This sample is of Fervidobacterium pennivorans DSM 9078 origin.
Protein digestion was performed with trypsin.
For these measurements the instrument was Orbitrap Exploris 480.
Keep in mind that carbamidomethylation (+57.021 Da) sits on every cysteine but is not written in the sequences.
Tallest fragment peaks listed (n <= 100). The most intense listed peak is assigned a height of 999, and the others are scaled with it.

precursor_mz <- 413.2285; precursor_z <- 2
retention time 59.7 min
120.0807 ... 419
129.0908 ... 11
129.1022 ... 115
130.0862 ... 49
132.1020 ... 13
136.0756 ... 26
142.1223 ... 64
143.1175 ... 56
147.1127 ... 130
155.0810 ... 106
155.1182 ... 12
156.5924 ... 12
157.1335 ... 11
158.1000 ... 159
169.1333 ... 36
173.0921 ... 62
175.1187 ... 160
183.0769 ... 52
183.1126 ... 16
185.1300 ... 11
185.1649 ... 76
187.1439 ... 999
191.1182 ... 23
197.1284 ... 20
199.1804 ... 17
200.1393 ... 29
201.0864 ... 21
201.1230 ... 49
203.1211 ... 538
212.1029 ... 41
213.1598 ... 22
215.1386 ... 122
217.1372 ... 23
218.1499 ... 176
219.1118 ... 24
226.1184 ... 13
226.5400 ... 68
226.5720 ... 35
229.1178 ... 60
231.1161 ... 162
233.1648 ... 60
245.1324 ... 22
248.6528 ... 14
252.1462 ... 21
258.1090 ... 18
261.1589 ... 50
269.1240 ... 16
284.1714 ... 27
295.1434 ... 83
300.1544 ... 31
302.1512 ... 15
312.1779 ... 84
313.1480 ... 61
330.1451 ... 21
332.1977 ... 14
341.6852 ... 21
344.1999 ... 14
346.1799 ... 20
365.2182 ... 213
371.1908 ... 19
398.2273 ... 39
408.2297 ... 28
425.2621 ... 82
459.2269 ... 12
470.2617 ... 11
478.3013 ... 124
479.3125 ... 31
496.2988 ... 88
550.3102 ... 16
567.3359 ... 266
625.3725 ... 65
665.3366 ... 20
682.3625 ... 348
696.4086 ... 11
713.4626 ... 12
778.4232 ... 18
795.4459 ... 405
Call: EAFLFAK
Probability: 99%
Mods: none | Precursor mass error: -1.0 ppm | Backbone bonds with an ion: 6 of 6 | Species: Fervidobacterium pennivorans | Stretches of unproven order: none
Assignments: 147.11 = y1; 218.15 = y2; 365.22 = y3; 478.30 = y4; 625.37 = y5; 696.41 = y6; 201.09 = b2; 129.10 = y1-18; 130.09 = y1-17; 200.14 = y2-18; 201.12 = y2-17; 183.08 = b2-18; 330.15 = b3-18; 173.09 = a2; 332.20 = int AFL; 408.23 = int FLF; 120.08 = F immonium
Apparently also in the isolation window: TIMVLDAAIHR, charge 3, m/z 413.90; its peaks: 175.12 = y1; 215.14 = b2; 312.18 = y2; 346.18 = b3; 425.26 = y3; 496.30 = y4; 567.34 = y5; 682.36 = y6; 795.45 = y7